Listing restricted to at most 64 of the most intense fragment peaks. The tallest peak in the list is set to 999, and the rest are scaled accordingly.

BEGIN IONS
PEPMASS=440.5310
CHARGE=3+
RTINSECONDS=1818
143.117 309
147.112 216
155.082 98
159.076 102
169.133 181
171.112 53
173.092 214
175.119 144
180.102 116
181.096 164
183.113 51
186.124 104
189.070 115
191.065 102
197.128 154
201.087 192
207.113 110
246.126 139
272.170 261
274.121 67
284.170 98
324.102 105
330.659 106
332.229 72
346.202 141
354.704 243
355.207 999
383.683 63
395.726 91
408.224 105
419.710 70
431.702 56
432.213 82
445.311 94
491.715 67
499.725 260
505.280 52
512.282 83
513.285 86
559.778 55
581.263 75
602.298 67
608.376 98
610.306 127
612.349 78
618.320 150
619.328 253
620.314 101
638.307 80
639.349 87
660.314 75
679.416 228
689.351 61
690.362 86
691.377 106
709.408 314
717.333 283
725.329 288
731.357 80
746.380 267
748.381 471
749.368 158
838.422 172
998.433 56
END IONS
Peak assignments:
- y(1), 175.119
- y(2), 272.170
- y(5), 610.306
- y(6), 725.329
- y(7), 838.422
- y(7)++, 419.710
- y(8), 998.433
- y(8)++, 499.725
- y(9)++, 581.263
- b(2), 159.076
Peptide candidates: {"SAYC(+57.02)LDSNHPR": "99%"}
Modifications: carbamidomethylation on C4 | Molecular formula: C54H82N18O19S | Calculated monoisotopic mass: 1318.5724 Da | Precursor mass error: -1.0 ppm | Bond coverage: 7 of 10 | Taxon: Cricetulus griseus | Observed mass: 1318.571 Da | Stretches of unproven order: S1-A2, S7-H9

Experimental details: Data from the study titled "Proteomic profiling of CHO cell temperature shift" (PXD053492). Organism: Cricetulus griseus. The sample: strain: CHO-K1 (monoclonal antibody producing); material: cells; medium: SFM-II; treatment: 37 °C (no shift). Protein cleavage by trypsin. Fragmentation was carried out by HCD, with Orbitrap Eclipse as the instrument.